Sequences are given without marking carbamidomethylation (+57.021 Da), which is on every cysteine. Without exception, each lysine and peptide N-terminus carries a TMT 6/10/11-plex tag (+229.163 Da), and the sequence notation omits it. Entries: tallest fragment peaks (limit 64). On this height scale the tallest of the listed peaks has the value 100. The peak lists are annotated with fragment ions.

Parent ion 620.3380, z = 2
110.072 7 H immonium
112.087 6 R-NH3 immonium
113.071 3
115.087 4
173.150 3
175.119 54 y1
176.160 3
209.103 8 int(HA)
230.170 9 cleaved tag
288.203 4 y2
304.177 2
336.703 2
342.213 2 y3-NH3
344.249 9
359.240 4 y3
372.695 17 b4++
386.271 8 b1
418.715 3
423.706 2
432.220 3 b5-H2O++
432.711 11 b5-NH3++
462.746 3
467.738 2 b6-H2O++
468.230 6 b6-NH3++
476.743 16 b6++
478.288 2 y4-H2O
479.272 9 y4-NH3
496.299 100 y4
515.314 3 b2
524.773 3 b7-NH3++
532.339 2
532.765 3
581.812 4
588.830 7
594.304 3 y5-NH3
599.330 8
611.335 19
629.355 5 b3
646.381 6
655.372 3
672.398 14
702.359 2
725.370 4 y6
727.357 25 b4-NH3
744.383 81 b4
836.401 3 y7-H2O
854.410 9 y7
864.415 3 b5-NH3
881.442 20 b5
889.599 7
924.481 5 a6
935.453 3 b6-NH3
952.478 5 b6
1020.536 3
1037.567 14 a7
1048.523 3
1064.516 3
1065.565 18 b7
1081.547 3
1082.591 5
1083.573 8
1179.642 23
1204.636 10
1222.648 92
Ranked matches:
#1 RENDHALR: secure, 99%
Molecular formula: C48[13C]4H87N18[15N]O16; Cleavages seen: 7 of 7; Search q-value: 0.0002; Protein: tRNA-specific 2-thiouridylase MnmA (mnmA, Q931Q6); Species: Staphylococcus aureus; Observed mass: 1238.661 Da; Order taken from the database: none

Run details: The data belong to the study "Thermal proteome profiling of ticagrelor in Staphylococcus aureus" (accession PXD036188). Sample: Staphylococcus aureus. Sample details: tmt mix: ticagrelor doses and temperatures (2D thermal proteome profiling). Enzyme used for proteolysis: trypsin. The instrument in this experiment was Q Exactive.